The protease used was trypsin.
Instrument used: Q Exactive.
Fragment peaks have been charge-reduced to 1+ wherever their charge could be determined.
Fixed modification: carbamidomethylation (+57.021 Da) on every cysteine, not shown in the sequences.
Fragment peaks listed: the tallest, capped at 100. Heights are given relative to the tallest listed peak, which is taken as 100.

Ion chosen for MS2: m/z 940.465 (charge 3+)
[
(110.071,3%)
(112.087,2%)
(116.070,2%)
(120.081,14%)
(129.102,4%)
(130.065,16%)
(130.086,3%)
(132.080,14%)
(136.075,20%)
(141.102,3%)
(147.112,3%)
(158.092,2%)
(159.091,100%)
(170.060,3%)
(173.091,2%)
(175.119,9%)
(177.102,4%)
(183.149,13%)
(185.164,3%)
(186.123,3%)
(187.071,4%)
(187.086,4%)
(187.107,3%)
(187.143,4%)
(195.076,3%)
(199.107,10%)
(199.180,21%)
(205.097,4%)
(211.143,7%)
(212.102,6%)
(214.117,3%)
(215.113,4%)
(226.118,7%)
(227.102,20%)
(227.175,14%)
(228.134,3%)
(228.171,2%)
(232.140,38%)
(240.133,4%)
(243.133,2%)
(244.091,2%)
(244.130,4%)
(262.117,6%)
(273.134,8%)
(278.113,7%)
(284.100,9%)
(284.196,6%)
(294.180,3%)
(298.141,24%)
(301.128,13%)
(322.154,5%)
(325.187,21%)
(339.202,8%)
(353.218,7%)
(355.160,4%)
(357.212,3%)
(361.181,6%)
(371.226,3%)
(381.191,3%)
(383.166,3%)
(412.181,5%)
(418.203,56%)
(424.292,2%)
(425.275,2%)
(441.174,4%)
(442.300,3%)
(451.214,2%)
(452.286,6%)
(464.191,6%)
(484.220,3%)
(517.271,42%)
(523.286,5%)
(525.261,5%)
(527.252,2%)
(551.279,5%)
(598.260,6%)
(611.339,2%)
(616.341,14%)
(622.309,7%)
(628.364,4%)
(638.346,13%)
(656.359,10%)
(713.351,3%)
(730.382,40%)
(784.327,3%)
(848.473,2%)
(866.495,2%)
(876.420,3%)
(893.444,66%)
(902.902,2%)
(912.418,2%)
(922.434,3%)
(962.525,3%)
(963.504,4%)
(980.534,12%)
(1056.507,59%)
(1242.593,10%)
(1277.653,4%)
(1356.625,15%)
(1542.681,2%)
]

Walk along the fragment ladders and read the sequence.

Converting the precursor at m/z 940.465 (3+) to neutral mass gives 2818.373 Da.

y ladder, starting at 19.018 for water plus a proton, read from the C-terminus:
y1 175.119: +156.101 = R
y2 232.140: +57.021 = G
y3 361.181: +129.041 = E
y4 418.203: +57.022 = G
y5 517.271: +99.068 = V
y6 616.341: +99.070 = V
y7 730.382: +114.041 = N
y8 893.444: +163.062 = Y
y9 1056.507: +163.063 = Y
y10 1242.593: +186.086 = W
y11 1356.625: +114.032 = N
The last y ion falls 1462.76 short of MH+, which corresponds to a stretch that the mass alone does not identify

We read the b series from the N-terminus, starting from a proton (1.007):
b2 227.175: +226.168 = tentatively L/I + L/I
b3 284.196: +57.021 = G
b4 371.226: +87.030 = S
b? 656.359: +285.133 = maybe E + R, or V + W; order not shown
b? 866.495: +210.136 = maybe L/I + P; order not shown
b? 980.534: +114.039 = N

Joining the ladders at b 980.534 and y 1356.625: 483.23 = a stretch that the mass alone does not identify

Combined: <226.168>GS<285.133><210.136>N<483.23>NWYYNVVGEGR. These steps give only the mass of each gap.

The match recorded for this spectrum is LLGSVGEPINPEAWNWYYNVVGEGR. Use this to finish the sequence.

226.168: LL, 226.168 by calculation
285.133: VGE, 285.132 by calculation
210.136: PI, 210.137 by calculation
483.23: PEAW, 483.212 by calculation
Peptide mass: 2818.371 Da (calculated).

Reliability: 0.99
Peak labels:
112.087,imm R-NH3
136.075,imm Y
158.092,y1-NH3
159.091,imm W
175.119,y1
183.149,int(PI-CO)
186.123,int(NV-CO)
187.071,int(GE)
187.107,int(SV)
199.107,int(EP-CO)
199.180,a2
211.143,int(PI)
212.102,int(NP)
214.117,int(NV)
215.113,y2-NH3
226.118,int(GSV-H2O)
227.102,int(EP)
227.175,b2
228.134,int(IN)
232.140,y2
244.091,int(GEG)
244.130,int(GSV)
273.134,int(WN-CO)
278.113,int(YN)
284.196,b3
298.141,int(PEA)
301.128,int(WN)
325.187,int(PIN)
353.218,b4-H2O
357.212,int(LGSV)
361.181,y3
371.226,b4
412.181,int(NPEA)
418.203,y4
441.174,int(YYN)
452.286,b5-H2O
464.191,int(NWY)
484.220,int(PEAW)
517.271,y5
551.279,int(PINPE)
598.260,int(PEAWN)
616.341,y6
628.364,a7
638.346,b7-H2O
656.359,b7
713.351,y7-NH3
730.382,y7
866.495,b9
876.420,y8-NH3
893.444,y8
962.525,b10-H2O
963.504,b10-NH3
980.534,b10
1056.507,y9
1242.593,y10
1356.625,y11